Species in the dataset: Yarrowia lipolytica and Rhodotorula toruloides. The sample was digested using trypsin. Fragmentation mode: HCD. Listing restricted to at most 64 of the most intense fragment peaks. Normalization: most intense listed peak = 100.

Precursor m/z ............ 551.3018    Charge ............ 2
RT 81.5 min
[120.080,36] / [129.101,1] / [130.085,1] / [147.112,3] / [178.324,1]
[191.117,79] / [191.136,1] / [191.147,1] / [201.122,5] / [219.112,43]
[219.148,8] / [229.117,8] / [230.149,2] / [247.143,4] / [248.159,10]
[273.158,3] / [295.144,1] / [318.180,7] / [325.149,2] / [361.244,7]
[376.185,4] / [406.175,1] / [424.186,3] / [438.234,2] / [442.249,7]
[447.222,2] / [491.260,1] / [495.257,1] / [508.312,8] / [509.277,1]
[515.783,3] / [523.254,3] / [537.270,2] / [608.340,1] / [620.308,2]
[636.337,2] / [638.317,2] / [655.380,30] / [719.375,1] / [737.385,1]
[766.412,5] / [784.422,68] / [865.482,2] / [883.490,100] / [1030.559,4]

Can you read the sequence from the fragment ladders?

Precursor m/z 551.3018, charge 2+, neutral mass 1100.589 Da.

Start at 19.018 (water plus a proton) and follow the y series from the C-terminus:
y1 147.112: +128.094 = K
y2 248.159: +101.047 = T
y3 361.244: +113.085 = L/I
y4 508.312: +147.068 = F
y5 655.380: +147.068 = F
y6 784.422: +129.042 = E
y7 883.490: +99.068 = V
y8 1030.559: +147.069 = F
Mass difference, last y ion to MH+: 71.04 = A

The b series goes from the N-terminus, and its starting value is a proton (1.007):
b2 219.112: +218.105 = a gap, perhaps A + F
b3 318.180: +99.068 = V
b4 447.222: +129.042 = E

Peptide matched to the spectrum: AFVEFFLTK, computed mass 1100.591 Da. The masses do not tell L from I, so that choice is not read from the ladders.

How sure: confident, 99%
Ions assigned: 147.112 = y1 +K, 248.159 = y2 +T, 361.244 = y3 +L, 508.312 = y4 +F, 655.380 = y5 +F, 784.422 = y6 +E, 883.490 = y7 +V, 442.249 = y7(2+), 1030.559 = y8 +F, 515.783 = y8(2+), 219.112 = b2 +AF, 318.180 = b3 +V, 447.222 = b4 +E, 129.101 = y1-H2O, 130.085 = y1-NH3, 230.149 = y2-H2O, 766.412 = y6-H2O, 865.482 = y7-H2O, 191.117 = a2, 201.122 = internal VE-CO, 219.148 = internal FV-CO, 229.117 = internal VE, 247.143 = internal FV, 295.144 = internal FF, 376.185 = internal FVE, 406.175 = internal EFF-H2O, 424.186 = internal EFF, 509.277 = internal FFLT, 523.254 = internal FVEF, 537.270 = internal EFFL, 120.080 = immonium F